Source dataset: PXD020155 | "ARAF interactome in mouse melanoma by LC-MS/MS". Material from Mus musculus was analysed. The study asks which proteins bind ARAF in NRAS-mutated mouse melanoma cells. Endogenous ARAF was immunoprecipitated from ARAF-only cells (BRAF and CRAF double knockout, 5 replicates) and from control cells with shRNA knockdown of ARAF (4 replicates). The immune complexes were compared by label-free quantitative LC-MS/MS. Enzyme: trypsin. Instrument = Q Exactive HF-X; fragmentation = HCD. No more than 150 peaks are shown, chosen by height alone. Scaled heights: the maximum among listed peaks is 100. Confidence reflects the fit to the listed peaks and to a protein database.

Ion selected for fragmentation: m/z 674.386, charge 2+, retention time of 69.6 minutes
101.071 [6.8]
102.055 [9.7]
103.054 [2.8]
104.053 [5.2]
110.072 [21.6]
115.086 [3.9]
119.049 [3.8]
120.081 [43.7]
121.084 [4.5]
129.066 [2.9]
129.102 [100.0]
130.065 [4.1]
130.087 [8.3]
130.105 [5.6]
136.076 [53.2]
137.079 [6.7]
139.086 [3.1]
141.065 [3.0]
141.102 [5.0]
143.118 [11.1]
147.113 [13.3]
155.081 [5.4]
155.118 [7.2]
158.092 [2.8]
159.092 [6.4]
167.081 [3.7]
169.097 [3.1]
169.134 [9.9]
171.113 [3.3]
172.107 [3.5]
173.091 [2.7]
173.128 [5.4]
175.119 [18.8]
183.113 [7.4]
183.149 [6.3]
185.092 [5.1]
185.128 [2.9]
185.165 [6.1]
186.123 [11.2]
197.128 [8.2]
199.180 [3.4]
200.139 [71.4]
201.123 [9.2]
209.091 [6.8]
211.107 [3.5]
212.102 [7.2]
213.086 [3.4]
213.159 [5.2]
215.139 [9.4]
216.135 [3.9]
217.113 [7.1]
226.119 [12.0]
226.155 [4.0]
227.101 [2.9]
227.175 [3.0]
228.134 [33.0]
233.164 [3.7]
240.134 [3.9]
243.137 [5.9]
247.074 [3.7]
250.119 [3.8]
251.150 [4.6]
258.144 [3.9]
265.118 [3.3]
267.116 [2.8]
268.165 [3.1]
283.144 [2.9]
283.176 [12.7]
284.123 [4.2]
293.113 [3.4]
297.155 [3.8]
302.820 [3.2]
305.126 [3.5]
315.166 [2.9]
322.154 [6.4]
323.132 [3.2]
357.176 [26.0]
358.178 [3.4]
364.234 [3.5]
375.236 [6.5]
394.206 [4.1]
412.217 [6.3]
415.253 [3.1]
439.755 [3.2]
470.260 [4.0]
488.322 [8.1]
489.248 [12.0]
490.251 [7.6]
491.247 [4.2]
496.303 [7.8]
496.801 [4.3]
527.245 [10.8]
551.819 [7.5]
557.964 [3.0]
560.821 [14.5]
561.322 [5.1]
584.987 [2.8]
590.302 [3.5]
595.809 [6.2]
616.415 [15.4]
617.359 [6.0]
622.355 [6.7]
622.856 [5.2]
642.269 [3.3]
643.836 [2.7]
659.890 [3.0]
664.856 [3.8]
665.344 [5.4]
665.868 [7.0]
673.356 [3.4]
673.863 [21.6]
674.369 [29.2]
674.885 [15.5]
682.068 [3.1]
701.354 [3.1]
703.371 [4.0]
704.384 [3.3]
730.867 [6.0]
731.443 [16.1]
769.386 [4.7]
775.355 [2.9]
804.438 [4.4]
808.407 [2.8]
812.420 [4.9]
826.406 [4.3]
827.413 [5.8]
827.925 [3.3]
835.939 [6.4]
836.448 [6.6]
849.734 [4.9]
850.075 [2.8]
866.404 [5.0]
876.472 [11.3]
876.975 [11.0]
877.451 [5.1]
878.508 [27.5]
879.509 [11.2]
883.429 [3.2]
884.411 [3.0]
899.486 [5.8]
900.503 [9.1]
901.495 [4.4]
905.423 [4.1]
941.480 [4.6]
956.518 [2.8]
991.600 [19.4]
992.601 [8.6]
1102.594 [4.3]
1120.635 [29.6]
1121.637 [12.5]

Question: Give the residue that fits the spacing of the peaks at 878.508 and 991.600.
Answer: Taking the difference yields 113.092, in agreement with leucine or isoleucine (L/I), residue mass 113.084.

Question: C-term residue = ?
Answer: R, arginine.

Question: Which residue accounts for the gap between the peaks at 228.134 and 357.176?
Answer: Between the peaks lies a gap of 129.042, matching glutamate (E), for which the residue mass is 129.043.

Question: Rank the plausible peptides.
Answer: NIELFDKLSLR (confidence 99%)

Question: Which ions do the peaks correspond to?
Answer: 102.055 = Imm-E, 120.081 = Imm-F, 121.084 = Imm-F iso1, 158.092 = y1-NH3, 175.119 = y1, 200.139 = a2, 211.107 = b2-NH3, 228.134 = b2, 357.176 = b3, 358.178 = b3 iso1, 375.236 = y3, 439.755 = y7++, 470.260 = b4, 488.322 = y4, 496.303 = y8++, 496.801 = y8++ iso1, 551.819 = y9-H2O++, 560.821 = y9++, 561.322 = y9++ iso1, 616.415 = y5, 617.359 = y10++, 665.868 = precursor-NH3++, 731.443 = y6, 878.508 = y7, 879.509 = y7 iso1, 956.518 = b8-NH3, 991.600 = y8, 992.601 = y8 iso1, 1120.635 = y9, 1121.637 = y9 iso1